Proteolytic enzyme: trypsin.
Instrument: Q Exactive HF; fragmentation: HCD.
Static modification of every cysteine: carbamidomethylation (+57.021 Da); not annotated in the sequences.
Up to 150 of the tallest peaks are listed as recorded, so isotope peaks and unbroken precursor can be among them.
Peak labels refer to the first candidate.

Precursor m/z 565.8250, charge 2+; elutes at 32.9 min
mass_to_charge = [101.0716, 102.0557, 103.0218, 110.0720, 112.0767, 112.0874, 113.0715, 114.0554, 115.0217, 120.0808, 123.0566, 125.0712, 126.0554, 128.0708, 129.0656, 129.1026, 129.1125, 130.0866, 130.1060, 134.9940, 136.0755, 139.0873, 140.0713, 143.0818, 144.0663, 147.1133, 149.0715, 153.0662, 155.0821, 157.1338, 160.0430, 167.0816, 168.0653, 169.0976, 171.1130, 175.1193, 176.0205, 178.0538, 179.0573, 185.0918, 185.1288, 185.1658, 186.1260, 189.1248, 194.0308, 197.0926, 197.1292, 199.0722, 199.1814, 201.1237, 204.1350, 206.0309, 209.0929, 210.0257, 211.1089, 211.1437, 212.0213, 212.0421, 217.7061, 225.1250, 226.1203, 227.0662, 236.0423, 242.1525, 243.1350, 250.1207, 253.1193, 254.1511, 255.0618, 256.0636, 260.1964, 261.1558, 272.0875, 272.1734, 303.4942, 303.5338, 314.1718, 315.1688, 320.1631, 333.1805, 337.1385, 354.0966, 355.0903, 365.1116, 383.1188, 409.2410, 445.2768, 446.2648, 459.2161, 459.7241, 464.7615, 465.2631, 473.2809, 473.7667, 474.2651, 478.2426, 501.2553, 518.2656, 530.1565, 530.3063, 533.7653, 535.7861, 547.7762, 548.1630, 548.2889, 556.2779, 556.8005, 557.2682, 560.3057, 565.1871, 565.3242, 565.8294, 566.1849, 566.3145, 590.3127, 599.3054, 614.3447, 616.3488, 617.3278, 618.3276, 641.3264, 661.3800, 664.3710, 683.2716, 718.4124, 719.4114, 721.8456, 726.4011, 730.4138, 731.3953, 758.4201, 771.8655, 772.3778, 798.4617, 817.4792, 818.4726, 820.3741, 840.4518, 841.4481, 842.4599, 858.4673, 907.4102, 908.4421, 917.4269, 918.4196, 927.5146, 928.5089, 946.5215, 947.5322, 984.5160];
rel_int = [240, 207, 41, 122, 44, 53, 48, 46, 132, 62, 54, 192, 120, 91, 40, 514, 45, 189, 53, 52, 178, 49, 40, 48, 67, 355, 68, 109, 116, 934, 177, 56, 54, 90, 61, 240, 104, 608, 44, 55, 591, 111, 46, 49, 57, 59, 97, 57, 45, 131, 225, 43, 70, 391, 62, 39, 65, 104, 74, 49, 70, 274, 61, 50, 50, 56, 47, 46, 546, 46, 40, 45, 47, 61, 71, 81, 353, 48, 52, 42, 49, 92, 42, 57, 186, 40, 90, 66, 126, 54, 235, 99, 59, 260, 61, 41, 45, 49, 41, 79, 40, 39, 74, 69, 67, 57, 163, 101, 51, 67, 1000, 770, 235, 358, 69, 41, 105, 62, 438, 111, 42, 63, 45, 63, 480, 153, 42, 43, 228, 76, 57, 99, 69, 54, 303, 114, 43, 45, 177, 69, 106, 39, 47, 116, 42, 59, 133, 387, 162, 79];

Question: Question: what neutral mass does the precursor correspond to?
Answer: 1129.635 Da; that is (m/z − 1.00728) times 2.

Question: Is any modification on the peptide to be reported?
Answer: No modification to report.

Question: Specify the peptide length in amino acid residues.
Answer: Residues: 11.

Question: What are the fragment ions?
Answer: 102.0557 [imm. E], 129.1026 [y1-H2O], 130.0866 [y1-NH3], 130.1060 [y1-H2O iso1], 147.1133 [y1], 157.1338 [a2], 185.1288 [b2], 186.1260 [y2-H2O], 204.1350 [y2], 314.1718 [b3], 315.1688 [y3-H2O], 333.1805 [y3], 409.2410 [y8^2], 446.2648 [y4], 464.7615 [y9-H2O^2], 465.2631 [y9-H2O^2 iso1], 473.7667 [y9^2], 474.2651 [y9^2 iso1], 530.3063 [y10^2], 565.8294 [parent^2], 718.4124 [y7], 719.4114 [y7 iso1], 817.4792 [y8], 927.5146 [b9], 928.5089 [y9-H2O], 946.5215 [y9], 947.5322 [y9 iso1]

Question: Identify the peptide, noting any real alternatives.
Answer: AIEVGSKLEGK
Confidence in the match: very high
Runners-up: -

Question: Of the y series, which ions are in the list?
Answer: y1, y2, y3, y4, y7, y8, y9 and y10.

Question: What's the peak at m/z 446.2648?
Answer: That's y4 at m/z 446.2648, in other words the last 4 residues (LEGK), charge 1+.

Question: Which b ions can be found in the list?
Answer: b2, b3 and b9.